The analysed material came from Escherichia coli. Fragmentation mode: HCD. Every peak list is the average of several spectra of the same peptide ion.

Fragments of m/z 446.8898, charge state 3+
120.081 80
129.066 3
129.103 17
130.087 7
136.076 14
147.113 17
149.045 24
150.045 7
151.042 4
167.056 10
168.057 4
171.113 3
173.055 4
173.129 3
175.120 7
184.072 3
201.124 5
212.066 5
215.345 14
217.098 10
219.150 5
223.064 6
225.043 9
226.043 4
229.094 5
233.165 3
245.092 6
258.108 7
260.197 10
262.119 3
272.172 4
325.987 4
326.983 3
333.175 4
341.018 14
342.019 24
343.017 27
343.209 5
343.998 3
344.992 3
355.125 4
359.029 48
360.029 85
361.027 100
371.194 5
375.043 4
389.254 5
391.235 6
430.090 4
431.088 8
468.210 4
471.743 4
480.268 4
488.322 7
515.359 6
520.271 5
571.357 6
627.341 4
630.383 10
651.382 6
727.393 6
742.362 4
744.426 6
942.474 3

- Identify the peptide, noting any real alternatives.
  NNAPSLDFHAPR
Assignment confidence: secure

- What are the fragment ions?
  175.120 = y1; 272.172 = y2; 343.209 = y3; 480.268 = y4; 627.341 = y5; 742.362 = y6; 942.474 = y8; 471.743 = y8^2; 520.271 = y9^2; 229.094 = b2; 212.066 = b2-NH3; 120.081 = Imm-F

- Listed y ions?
  y1, y2, y3, y4, y5, y6, y8 and y9.